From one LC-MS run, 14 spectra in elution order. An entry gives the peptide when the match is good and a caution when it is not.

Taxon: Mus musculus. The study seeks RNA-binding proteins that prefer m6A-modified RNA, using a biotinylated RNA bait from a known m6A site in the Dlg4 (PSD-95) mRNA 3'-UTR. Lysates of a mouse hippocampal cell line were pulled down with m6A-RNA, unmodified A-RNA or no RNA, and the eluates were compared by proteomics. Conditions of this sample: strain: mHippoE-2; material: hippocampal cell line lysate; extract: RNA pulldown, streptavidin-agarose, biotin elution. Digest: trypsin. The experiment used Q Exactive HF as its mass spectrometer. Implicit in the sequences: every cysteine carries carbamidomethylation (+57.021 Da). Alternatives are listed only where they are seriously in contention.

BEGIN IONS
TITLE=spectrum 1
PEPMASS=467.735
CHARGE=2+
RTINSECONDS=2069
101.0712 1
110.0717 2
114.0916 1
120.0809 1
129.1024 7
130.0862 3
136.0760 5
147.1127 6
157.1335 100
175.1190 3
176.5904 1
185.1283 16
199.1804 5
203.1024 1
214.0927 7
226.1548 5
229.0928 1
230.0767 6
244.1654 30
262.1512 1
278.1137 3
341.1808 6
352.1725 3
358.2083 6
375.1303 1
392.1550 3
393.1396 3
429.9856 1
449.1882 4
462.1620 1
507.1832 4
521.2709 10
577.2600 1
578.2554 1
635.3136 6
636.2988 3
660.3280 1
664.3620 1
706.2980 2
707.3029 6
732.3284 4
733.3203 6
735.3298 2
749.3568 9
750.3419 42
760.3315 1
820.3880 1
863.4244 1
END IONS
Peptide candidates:
1) AIN(deam)NYNPK [favoured, 75%]
2) AINN(deam)YNPK [outside chance, 20%]
Localization is not certain.
Protein: YTH domain-containing family protein 3 (Ythdf3, Q8BYK6); Observed mass: 933.455 Da
Ion assignments under the best match:
147.1127 → y1
244.1654 → y2
358.2083 → y3
521.2709 → y4
635.3136 → y5
750.3419 → y6
863.4244 → y7
185.1283 → b2
577.2600 → b5
129.1024 → y1-H2O
130.0862 → y1-NH3
226.1548 → y2-H2O
341.1808 → y3-NH3
733.3203 → y6-NH3
157.1335 → a2
230.0767 → internal N(deam)N
278.1137 → internal NY
392.1550 → internal NYN
393.1396 → internal N(deam)NY
507.1832 → internal N(deam)NYN
136.0760 → Imm-Y

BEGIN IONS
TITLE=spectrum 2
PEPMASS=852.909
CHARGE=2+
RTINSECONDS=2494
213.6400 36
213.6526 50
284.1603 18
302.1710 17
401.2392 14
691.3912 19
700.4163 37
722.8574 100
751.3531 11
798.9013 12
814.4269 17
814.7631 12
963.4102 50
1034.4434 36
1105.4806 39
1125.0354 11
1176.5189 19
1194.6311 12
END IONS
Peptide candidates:
1) TSIVQAAAGGGTGGGSNN(deam)GK [favoured, 70%]
2) TSIVQAAAGGGTGGGSN(deam)NGK [outside chance, 15%]
Localization is not certain.
Protein: PDZ and LIM domain protein 7 (Pdlim7, Q3TJD7); Observed mass: 1703.803 Da
Ion assignments under the best match:
963.4102 → y12
1034.4434 → y13
1105.4806 → y14
1176.5189 → y15
302.1710 → b3
401.2392 → b4
284.1603 → b3-H2O

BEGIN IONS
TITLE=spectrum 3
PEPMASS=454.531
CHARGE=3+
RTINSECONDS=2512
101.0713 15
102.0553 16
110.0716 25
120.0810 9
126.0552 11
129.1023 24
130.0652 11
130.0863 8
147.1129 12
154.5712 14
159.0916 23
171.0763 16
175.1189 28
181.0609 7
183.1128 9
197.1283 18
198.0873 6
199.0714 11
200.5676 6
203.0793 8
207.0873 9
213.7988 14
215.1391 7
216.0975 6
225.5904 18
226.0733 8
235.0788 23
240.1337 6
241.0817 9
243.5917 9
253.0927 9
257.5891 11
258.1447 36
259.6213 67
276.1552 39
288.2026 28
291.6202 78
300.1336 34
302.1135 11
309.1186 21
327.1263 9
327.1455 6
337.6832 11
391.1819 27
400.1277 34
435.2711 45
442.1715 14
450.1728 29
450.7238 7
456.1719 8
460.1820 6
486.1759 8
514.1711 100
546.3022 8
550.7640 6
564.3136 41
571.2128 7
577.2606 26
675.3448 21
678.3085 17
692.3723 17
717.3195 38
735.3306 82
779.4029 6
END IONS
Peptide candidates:
1) HN(deam)M(ox)NIGTWDEK [secure, 98%]
Protein: YTH domain-containing family protein 3 (Ythdf3, Q8BYK6); Observed mass: 1360.571 Da
Ion assignments:
147.1129 → y1
276.1552 → y2
391.1819 → y3
577.2606 → y4
678.3085 → y5
735.3306 → y6
253.0927 → b2
400.1277 → b3
200.5676 → b3²⁺
514.1711 → b4
257.5891 → b4²⁺
129.1023 → y1-H2O
130.0863 → y1-NH3
258.1447 → y2-H2O
717.3195 → y6-H2O
450.1728 → b4-CH4SO
486.1759 → a4
460.1820 → internal GTWD
102.0553 → Imm-E
110.0716 → Imm-H
159.0916 → Imm-W

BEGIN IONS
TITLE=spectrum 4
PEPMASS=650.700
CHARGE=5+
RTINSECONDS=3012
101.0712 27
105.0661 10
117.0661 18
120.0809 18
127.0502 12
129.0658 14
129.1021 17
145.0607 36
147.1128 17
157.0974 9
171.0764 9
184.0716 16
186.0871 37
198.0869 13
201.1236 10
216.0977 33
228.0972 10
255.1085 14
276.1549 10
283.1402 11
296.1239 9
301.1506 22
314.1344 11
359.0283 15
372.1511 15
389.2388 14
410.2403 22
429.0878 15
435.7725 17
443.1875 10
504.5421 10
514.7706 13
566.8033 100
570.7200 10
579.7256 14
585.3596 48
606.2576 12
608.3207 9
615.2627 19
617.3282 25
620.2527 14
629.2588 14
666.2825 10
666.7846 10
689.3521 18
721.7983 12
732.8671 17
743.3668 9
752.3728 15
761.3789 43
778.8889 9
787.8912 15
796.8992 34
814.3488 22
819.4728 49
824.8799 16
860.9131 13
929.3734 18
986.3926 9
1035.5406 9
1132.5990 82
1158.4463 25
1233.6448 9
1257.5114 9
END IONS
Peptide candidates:
1) GSGFGHN(deam)GVDGNGVGQSQAGSGSTPSEPHPVLEK via the M+1 peak [probable, 90%]
Protein: YTH domain-containing family protein 2 (Ythdf2, Q91YT7); Observed mass: 3248.464 Da (M+1 peak)
Ion assignments:
147.1128 → y1
276.1549 → y2
389.2388 → y3
585.3596 → y5
819.4728 → y7
410.2403 → y7²⁺
1035.5406 → y9
1132.5990 → y10
566.8033 → y10²⁺
1233.6448 → y11
617.3282 → y11²⁺
689.3521 → y13²⁺
732.8671 → y14²⁺
761.3789 → y15²⁺
796.8992 → y16²⁺
145.0607 → b2
814.3488 → b9
929.3734 → b10
986.3926 → b11
129.1021 → y1-H2O
608.3207 → y11-H2O²⁺
752.3728 → y15-H2O²⁺
787.8912 → y16-H2O²⁺
127.0502 → b2-H2O
184.0716 → b3-H2O
570.7200 → b13-NH3²⁺
620.2527 → b14-NH3²⁺
117.0661 → a2
129.0658 → internal AG
157.0974 → internal GV
186.0871 → internal GQ
198.0869 → internal QS-H2O
216.0977 → internal QS
296.1239 → internal PSE-H2O
314.1344 → internal PSE
101.0712 → Imm-Q
120.0809 → Imm-F

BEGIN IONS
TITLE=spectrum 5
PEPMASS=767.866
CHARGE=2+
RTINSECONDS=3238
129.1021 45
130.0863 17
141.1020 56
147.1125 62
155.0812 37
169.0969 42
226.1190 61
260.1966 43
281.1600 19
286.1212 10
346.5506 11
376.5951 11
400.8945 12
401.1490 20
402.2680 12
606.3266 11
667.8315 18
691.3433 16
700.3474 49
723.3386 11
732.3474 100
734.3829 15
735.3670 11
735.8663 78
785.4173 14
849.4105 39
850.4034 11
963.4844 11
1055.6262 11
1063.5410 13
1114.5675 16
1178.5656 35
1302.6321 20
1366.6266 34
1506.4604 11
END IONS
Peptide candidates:
1) APGMN(deam)TIDQGM(ox)AALK [secure, 99%]
Protein: YTH domain-containing family protein 2 (Ythdf2, Q91YT7); Observed mass: 1533.717 Da
Ion assignments:
147.1125 → y1
260.1966 → y2
402.2680 → y4
606.3266 → y6
734.3829 → y7
849.4105 → y8
1063.5410 → y10
1178.5656 → y11
1366.6266 → y13
732.3474 → y14²⁺
169.0969 → b2
226.1190 → b3
129.1021 → y1-H2O
130.0863 → y1-NH3
785.4173 → y8-CH4SO
1114.5675 → y11-CH4SO
1302.6321 → y13-CH4SO
700.3474 → y14-CH4SO²⁺
723.3386 → y14-H2O²⁺
141.1020 → a2
735.8663 → prec-CH4SO²⁺
155.0812 → internal PG
286.1212 → internal PGM
401.1490 → internal PGMN(deam)

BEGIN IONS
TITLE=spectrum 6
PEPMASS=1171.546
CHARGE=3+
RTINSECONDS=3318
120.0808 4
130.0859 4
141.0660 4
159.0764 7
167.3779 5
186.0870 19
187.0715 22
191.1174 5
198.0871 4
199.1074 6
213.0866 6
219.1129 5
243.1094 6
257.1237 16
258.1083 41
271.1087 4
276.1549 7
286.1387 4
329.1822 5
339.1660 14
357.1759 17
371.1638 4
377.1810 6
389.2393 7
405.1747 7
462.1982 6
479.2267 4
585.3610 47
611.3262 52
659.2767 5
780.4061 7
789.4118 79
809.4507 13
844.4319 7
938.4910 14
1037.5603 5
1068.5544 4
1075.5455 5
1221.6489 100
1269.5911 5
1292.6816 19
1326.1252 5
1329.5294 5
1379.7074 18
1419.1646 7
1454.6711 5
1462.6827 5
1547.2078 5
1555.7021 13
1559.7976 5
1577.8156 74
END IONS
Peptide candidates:
1) N(deam)AAFGQSGGANSDSNSVGNAQPTSAPSVESHPVLEK [favoured, 70%]
2) NAAFGQSGGANSDSNSVGN(deam)AQPTSAPSVESHPVLEK [outside chance, 5%]
3) NAAFGQSGGANSDSN(deam)SVGNAQPTSAPSVESHPVLEK [outside chance, 5%]
Localization is not certain.
Observed mass: 3511.616 Da
Ion assignments under the best match:
276.1549 → y2
389.2393 → y3
585.3610 → y5
809.4507 → y7
938.4910 → y8
1037.5603 → y9
1221.6489 → y11
611.3262 → y11²⁺
1292.6816 → y12
1379.7074 → y13
1577.8156 → y15
789.4118 → y15²⁺
1326.1252 → y26²⁺
187.0715 → b2
258.1083 → b3
405.1747 → b4
462.1982 → b5
130.0859 → y1-NH3
1559.7976 → y15-H2O
780.4061 → y15-H2O²⁺
844.4319 → y16-H2O²⁺
659.2767 → b7-H2O
159.0764 → a2
377.1810 → a4
186.0870 → internal GQ
191.1174 → internal AF-CO
199.1074 → internal PT
219.1129 → internal AF
243.1094 → internal GAN
286.1387 → internal PTS
357.1759 → internal PTSA
371.1638 → internal GNAQ
120.0808 → Imm-F

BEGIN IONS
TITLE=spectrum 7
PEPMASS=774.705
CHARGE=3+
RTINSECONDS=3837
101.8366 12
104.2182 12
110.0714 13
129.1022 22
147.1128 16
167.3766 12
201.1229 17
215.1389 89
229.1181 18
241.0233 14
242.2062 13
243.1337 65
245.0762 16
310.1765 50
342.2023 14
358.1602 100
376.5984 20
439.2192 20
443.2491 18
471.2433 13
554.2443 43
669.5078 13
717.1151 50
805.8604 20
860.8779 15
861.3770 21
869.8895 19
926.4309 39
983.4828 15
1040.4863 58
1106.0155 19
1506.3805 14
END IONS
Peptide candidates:
1) LEDLLQDAQDEKEQLN(deam)EYK [secure, 98%]
Protein: Plectin (Plec, Q9QXS1); Observed mass: 2321.093 Da
Ion assignments:
147.1128 → y1
310.1765 → y2
439.2192 → y3
554.2443 → y4
805.8604 → y13²⁺
869.8895 → y14²⁺
926.4309 → y15²⁺
1040.4863 → y17²⁺
243.1337 → b2
358.1602 → b3
471.2433 → b4
129.1022 → y1-H2O
860.8779 → y14-H2O²⁺
861.3770 → y14-NH3²⁺
215.1389 → a2
443.2491 → a4
201.1229 → internal DL-CO
229.1181 → internal DL
245.0762 → internal ED
342.2023 → internal DLL

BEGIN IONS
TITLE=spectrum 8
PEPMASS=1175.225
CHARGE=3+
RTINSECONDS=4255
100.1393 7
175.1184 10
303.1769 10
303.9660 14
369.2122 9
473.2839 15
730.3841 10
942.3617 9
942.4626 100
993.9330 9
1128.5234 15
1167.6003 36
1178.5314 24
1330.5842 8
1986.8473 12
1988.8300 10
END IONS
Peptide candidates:
1) GPSPLVTM(ox)TPAVPAVTPVDEESSDGEPDQEAVQR via the M+2 peak [probable, 90%]
Protein: Serine/threonine-protein kinase SIK3 (Sik3, Q6P4S6); Observed mass: 3522.653 Da (M+2 peak)
Ion assignments:
175.1184 → y1
303.1769 → y2
473.2839 → y4
730.3841 → y6
942.4626 → y8
1128.5234 → y10
1330.5842 → y12
1986.8473 → y18
993.9330 → y18²⁺
1167.6003 → b12
369.2122 → internal TPAV

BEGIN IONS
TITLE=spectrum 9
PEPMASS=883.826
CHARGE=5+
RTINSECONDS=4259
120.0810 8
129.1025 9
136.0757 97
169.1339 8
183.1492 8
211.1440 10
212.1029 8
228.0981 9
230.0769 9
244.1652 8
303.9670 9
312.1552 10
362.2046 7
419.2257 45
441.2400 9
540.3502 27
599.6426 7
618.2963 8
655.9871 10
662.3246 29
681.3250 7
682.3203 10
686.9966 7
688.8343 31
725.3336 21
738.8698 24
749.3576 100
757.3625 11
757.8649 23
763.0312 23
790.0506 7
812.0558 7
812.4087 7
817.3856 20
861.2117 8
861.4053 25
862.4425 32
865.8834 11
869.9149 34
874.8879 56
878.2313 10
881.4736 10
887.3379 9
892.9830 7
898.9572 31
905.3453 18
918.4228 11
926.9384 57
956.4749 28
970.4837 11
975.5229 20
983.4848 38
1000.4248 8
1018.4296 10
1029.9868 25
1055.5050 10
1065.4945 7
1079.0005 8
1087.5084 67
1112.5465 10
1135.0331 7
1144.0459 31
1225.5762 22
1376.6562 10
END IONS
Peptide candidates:
1) IPVDASKPNPNDVEFDNLYLDM(ox)N(deam)GIIHPCTHPEDKPAPK [probable, 90%]
Protein: 5'-3' exoribonuclease 2 (Xrn2, Q9DBR1); Observed mass: 4414.094 Da
Ion assignments:
244.1652 → y2
540.3502 → y5
881.4736 → y8
441.2400 → y8²⁺
1376.6562 → y12
688.8343 → y12²⁺
757.3625 → y13²⁺
898.9572 → y16²⁺
599.6426 → y16³⁺
956.4749 → y17²⁺
1029.9868 → y18²⁺
686.9966 → y18³⁺
1087.5084 → y19²⁺
725.3336 → y19³⁺
1144.0459 → y20²⁺
763.0312 → y20³⁺
1225.5762 → y21²⁺
817.3856 → y21³⁺
861.2117 → y38⁵⁺
211.1440 → b2
738.8698 → b14²⁺
812.4087 → b15²⁺
869.9149 → b16²⁺
926.9384 → b17²⁺
983.4848 → b18²⁺
129.1025 → y1-H2O
1055.5050 → y19-CH4SO²⁺
1079.0005 → y19-NH3²⁺
1135.0331 → y20-H2O²⁺
861.4053 → b16-NH3²⁺
918.4228 → b17-NH3²⁺
1112.5465 → b20-H2O²⁺
183.1492 → a2
212.1029 → internal PN
230.0769 → internal ND
312.1552 → internal PVD
120.0810 → Imm-F
136.0757 → Imm-Y

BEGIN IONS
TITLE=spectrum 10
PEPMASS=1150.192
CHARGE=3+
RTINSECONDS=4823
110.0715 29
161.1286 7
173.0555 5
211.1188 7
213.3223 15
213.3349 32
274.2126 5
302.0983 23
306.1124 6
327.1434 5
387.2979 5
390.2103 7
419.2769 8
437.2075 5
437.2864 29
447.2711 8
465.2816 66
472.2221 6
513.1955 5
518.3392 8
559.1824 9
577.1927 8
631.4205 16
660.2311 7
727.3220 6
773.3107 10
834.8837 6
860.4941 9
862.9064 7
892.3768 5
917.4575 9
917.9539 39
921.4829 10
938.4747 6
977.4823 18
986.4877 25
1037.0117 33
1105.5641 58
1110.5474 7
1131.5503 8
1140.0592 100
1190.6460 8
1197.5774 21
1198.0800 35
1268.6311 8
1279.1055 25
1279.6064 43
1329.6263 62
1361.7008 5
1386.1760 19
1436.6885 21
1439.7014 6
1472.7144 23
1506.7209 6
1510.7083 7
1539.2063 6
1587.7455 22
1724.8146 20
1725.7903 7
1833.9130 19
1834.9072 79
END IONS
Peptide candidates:
1) DGEAGM(ox)TLTYDPTTAALHN(deam)GFYPSPYSIATNR [probable, 90%]
Protein: RNA-binding motif, single-stranded-interacting protein 1 (Rbms1, Q91W59); Observed mass: 3447.554 Da
Ion assignments:
390.2103 → y3
921.4829 → y8
1105.5641 → y10
1268.6311 → y11
1472.7144 → y13
1587.7455 → y14
1724.8146 → y15
862.9064 → y15²⁺
1140.0592 → y21²⁺
1197.5774 → y22²⁺
1279.1055 → y23²⁺
1329.6263 → y24²⁺
1386.1760 → y25²⁺
1436.6885 → y26²⁺
173.0555 → b2
302.0983 → b3
577.1927 → b6
892.3768 → b9
1131.5503 → y21-NH3²⁺
513.1955 → b6-CH4SO
559.1824 → b6-H2O
660.2311 → b7-H2O
727.3220 → b8-CH4SO
773.3107 → b8-H2O
306.1124 → internal GM(ox)T
110.0715 → Imm-H
1198.0800 → y22²⁺ iso1
1279.6064 → y23²⁺ iso1

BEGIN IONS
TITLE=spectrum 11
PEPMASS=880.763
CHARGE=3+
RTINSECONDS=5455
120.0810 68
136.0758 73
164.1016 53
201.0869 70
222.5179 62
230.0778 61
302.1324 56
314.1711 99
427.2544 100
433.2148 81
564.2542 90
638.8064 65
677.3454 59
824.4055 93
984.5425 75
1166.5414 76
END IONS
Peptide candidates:
1) AIELLM(ox)ETAEVEQN(deam)GGLFIMNGSR via the M+1 peak [probable, 90%]
Protein: Phosphorylated adapter RNA export protein (Phax, Q9JJT9); Observed mass: 2639.267 Da (M+1 peak)
Ion assignments:
433.2148 → y4
564.2542 → y5
677.3454 → y6
824.4055 → y7
314.1711 → b3
427.2544 → b4
638.8064 → y12-H2O²⁺
201.0869 → internal AE
230.0778 → internal N(deam)GG
302.1324 → internal ETA
120.0810 → Imm-F

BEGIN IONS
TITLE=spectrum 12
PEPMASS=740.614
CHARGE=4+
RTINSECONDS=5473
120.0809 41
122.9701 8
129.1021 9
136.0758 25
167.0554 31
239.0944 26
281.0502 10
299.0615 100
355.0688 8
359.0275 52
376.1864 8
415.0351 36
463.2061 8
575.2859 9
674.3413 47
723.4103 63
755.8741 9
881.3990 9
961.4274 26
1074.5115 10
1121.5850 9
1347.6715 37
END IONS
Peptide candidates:
1) KLMSDPDSSIIDFYPEDFAIDLN(deam)GKK [uncertain, 50%]
Observed mass: 2958.427 Da
Ion assignments:
1121.5850 → y10
1347.6715 → y12
674.3413 → y12²⁺
755.8741 → y13²⁺
575.2859 → b5
961.4274 → b9
1074.5115 → b10
129.1021 → y1-H2O
376.1864 → internal IDF
120.0809 → Imm-F
136.0758 → Imm-Y

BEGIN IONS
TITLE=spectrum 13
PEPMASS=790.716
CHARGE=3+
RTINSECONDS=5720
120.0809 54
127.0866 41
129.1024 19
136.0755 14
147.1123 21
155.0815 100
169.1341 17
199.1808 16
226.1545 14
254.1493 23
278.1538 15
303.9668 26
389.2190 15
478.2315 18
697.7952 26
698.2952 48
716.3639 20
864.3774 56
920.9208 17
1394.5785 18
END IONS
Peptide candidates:
1) GPVYLLFSVN(deam)GSGHFCGVAEMK [favoured, 80%]
Observed mass: 2369.126 Da
Ion assignments:
147.1123 → y1
278.1538 → y2
478.2315 → y4
1394.5785 → y13
697.7952 → y13²⁺
864.3774 → y16²⁺
920.9208 → y17²⁺
155.0815 → b2
254.1493 → b3
129.1024 → y1-H2O
127.0866 → a2
226.1545 → a3
120.0809 → Imm-F
136.0755 → Imm-Y

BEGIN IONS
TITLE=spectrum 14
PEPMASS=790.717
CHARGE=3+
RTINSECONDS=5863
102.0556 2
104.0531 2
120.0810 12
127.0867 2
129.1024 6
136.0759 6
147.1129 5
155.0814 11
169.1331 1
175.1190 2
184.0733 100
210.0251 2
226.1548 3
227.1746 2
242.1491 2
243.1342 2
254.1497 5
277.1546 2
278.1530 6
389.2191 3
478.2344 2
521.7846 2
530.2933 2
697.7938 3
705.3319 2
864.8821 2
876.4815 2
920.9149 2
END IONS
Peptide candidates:
1) GPVYLLFSVN(deam)GSGHFCGVAEMK [probable, 85%]
Observed mass: 2369.129 Da
Ion assignments:
147.1129 → y1
278.1530 → y2
478.2344 → y4
697.7938 → y13²⁺
920.9149 → y17²⁺
155.0814 → b2
254.1497 → b3
530.2933 → b5
129.1024 → y1-H2O
127.0867 → a2
226.1548 → a3
102.0556 → Imm-E
104.0531 → Imm-M
120.0810 → Imm-F
136.0759 → Imm-Y